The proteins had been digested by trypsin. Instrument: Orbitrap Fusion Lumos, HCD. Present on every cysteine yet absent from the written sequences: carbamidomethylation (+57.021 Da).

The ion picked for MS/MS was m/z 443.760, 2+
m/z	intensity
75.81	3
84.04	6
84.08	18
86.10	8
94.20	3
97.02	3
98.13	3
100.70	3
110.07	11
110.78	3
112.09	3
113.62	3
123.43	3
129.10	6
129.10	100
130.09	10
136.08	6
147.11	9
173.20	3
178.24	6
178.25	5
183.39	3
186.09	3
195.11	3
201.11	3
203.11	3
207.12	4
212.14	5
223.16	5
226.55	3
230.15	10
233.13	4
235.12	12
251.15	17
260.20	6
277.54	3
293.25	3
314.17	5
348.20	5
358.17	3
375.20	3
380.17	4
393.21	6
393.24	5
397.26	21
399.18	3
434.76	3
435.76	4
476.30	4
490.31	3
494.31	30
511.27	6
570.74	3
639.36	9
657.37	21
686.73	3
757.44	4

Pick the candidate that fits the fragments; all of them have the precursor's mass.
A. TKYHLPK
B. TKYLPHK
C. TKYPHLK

Answer: C

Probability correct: 0.99
Matched peaks: 84.08 imm(K-NH3); 86.10 imm(L/I); 110.07 imm(H); 129.10 y1-H2O+; 130.09 y1-NH3+; 136.08 imm(Y); 147.11 y1+; 212.14 b2-H2O+; 230.15 b2+; 260.20 y2+; 314.17 b5++; 348.20 int PHL; 375.20 b3-H2O+; 393.21 b3+; 393.24 y6++; 397.26 y3+; 434.76 precursor-H2O++; 476.30 y4-H2O+; 494.31 y4+; 511.27 int YPHL; 657.37 y5+